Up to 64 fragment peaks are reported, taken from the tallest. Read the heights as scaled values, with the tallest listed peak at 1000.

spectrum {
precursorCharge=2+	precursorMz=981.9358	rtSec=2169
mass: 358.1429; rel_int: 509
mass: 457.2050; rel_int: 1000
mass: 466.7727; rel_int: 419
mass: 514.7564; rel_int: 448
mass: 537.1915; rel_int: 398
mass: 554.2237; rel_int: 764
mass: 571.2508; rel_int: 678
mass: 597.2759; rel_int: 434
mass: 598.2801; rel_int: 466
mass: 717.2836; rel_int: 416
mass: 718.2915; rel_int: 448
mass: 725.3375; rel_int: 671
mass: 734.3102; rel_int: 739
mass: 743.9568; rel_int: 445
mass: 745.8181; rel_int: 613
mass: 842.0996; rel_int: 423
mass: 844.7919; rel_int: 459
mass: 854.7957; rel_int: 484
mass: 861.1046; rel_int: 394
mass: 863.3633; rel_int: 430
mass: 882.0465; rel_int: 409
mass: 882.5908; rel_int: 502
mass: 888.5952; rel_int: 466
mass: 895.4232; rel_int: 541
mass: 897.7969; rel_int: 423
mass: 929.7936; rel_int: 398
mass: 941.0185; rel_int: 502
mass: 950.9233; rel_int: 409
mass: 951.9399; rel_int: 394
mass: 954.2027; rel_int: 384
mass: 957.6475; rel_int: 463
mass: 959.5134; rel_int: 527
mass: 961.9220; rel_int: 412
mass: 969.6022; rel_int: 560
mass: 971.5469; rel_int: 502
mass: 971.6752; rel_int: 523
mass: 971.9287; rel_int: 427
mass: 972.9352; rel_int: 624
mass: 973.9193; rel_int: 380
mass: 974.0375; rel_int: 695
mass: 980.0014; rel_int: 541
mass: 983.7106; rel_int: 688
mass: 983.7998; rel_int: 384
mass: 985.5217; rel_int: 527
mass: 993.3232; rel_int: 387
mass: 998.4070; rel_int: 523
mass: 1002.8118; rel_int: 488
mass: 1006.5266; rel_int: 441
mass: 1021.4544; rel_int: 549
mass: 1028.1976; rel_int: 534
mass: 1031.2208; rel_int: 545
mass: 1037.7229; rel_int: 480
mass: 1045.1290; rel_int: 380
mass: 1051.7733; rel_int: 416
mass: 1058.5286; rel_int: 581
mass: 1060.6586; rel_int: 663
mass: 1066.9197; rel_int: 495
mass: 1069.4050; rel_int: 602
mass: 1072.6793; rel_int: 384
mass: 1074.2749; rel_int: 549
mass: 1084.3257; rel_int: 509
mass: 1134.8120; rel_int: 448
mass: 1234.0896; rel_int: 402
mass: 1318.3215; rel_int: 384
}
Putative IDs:
1) GDGQVNYEEFVQMM(+15.99)TAK (50%)
2) GDGQVNYEEFVQM(+15.99)MTAK (35%)
What each peak is for the first candidate: 597.2759 y5; 725.3375 y6; 358.1429 b4; 457.2050 b5; 571.2508 b6; 734.3102 b7; 863.3633 b8; 554.2237 b6-17; 717.2836 b7-17; 972.9352 precursor-18^2

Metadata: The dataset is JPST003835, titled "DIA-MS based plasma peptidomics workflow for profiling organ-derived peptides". The sample comes from Mus musculus. Sample conditions: material: hippocampus; extract: endogenous peptide extract. No digest: the peptides were measured without adding a protease. Instrument | timsTOF HT.